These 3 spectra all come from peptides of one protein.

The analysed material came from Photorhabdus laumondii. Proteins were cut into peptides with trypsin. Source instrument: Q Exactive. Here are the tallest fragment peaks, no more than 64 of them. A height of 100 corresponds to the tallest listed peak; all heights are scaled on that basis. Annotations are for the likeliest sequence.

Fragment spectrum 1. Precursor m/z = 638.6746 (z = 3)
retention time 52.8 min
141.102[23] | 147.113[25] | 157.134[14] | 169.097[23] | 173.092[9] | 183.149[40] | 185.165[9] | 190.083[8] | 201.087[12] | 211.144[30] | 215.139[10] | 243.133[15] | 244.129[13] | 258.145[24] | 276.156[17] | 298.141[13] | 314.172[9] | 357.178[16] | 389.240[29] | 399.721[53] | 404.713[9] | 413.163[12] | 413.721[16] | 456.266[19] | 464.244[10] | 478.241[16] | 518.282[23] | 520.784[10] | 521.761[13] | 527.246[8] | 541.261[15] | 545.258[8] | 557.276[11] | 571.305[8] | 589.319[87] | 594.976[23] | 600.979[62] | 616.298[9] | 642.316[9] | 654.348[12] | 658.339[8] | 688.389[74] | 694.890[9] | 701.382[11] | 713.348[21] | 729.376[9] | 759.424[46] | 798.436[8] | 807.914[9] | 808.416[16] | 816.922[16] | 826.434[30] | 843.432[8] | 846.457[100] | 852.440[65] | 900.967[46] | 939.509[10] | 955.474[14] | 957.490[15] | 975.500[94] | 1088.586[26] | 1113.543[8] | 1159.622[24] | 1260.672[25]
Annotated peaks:
internal PA-CO 141.102
y1 147.113
internal PA 169.097
internal TA 173.092
a2 183.149
internal AE 201.087
b2 211.144
internal IE-CO 215.139
internal IE 243.133
internal DK 244.129
y2-H2O 258.145
y2 276.156
internal PAE 298.141
internal AIE 314.172
y3 389.240
b8-H2O 2+ 404.713
internal PAED 413.163
b8 2+ 413.721
y4 518.282
internal PAEDK 541.261
y5-H2O 571.305
y5 589.319
y17 3+ 600.979
internal PAEDKT 642.316
b6 654.348
y6 688.389
y13 2+ 694.890
y7 759.424
a8 798.436
y15-H2O 2+ 807.914
b8-H2O 808.416
y15 2+ 816.922
b8 826.434
y16-H2O 2+ 843.432
y8 846.457
y16 2+ 852.440
y17 2+ 900.967
b9 939.509
y9-H2O 957.490
y9 975.500
y10 1088.586
y11 1159.622
y12 1260.672
Leading candidate: LPAEDKTAIESAVAELEK 99%

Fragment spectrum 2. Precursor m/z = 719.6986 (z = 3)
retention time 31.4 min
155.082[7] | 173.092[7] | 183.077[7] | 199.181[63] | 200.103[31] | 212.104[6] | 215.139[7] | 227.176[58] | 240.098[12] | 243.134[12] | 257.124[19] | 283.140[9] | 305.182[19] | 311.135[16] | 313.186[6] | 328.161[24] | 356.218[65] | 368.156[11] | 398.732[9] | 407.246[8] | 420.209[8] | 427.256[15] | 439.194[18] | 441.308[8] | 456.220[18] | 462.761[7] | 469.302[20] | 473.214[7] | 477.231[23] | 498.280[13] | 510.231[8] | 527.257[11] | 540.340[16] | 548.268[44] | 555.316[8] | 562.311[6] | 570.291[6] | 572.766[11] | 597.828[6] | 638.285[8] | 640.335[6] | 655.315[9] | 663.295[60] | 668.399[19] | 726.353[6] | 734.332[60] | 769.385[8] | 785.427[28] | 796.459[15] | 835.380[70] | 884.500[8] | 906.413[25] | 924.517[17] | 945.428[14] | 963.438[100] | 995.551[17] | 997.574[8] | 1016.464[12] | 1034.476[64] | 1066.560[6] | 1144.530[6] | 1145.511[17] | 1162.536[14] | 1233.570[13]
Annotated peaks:
internal AT-H2O 155.082
internal AT 173.092
a2 199.181
internal AQ 200.103
internal LE-CO 215.139
b2 227.176
internal LE 243.134
internal QQ 257.124
y3 305.182
internal IAQ 313.186
internal AQQ 328.161
b3 356.218
y4 420.209
internal LEIA 427.256
a4 441.308
internal AQQQ 456.220
b4 469.302
y11-H2O 2+ 473.214
y5 477.231
b5 540.340
y6 548.268
y13-H2O 2+ 572.766
y7 663.295
b6 668.399
y8 734.332
b7 796.459
y9 835.380
y10 906.413
b8 924.517
y11-H2O 945.428
y11 963.438
b9 995.551
y12-H2O 1016.464
y12 1034.476
y13-H2O 1144.530
y13-NH3 1145.511
y13 1162.536
y14 1233.570
Leading candidate: LLEIAQQQAQAGATADAGDSAK 99%

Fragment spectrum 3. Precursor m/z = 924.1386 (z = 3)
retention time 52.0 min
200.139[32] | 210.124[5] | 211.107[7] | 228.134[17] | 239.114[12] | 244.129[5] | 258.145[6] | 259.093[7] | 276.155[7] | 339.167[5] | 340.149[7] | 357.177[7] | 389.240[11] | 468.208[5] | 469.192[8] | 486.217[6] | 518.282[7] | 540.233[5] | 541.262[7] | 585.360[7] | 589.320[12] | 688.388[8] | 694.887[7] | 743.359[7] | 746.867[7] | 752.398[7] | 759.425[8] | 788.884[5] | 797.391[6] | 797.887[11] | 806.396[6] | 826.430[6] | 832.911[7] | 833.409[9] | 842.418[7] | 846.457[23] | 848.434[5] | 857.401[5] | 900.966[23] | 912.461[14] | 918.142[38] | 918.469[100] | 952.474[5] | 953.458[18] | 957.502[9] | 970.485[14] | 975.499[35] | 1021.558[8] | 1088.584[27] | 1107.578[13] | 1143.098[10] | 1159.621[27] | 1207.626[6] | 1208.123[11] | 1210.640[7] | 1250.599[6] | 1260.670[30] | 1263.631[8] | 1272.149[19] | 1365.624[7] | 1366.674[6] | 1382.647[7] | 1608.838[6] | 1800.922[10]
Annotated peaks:
a2 200.139
b2-H2O 210.124
b2-NH3 211.107
b2 228.134
internal DK 244.129
y2-H2O 258.145
internal EE 259.093
y2 276.155
b3-H2O 339.167
b3-NH3 340.149
b3 357.177
y3 389.240
b4-H2O 468.208
b4-NH3 469.192
b4 486.217
y4 518.282
b5-NH3 540.233
internal PAEDK 541.262
y5 589.320
y6 688.388
y13 2+ 694.887
b14-H2O 2+ 746.867
y14 2+ 752.398
y7 759.425
b15-H2O 2+ 797.391
b15-NH3 2+ 797.887
b15 2+ 806.396
b16-H2O 2+ 832.911
b16-NH3 2+ 833.409
y8 846.457
y24 3+ 848.434
b8 857.401
y17 2+ 900.966
parent-H2O 3+ 918.142
parent-NH3 3+ 918.469
b9-H2O 952.474
b9-NH3 953.458
y18 2+ 957.502
b9 970.485
y9 975.499
y19 2+ 1021.558
y10 1088.584
y21 2+ 1107.578
y22 2+ 1143.098
y11 1159.621
y23 2+ 1207.626
y23 2+ iso1 1208.123
b12-NH3 1250.599
y12 1260.670
y24-NH3 2+ 1263.631
y24 2+ 1272.149
b13-NH3 1365.624
b13 1382.647
y17 1800.922
Leading candidate: QVEEAGDKLPAEDKTAIESAVAELEK 99%

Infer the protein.
Chaperone protein DnaK (dnaK, Q7N8Y4).

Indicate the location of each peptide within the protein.
QVEEAGDKLPAEDKTAIESAVAELEK (549-574), LPAEDKTAIESAVAELEK (557-574), LLEIAQQQAQAGATADAGDSAK (598-619).

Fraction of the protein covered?
The sequence coverage is 48 of 636 residues, equal to 8%.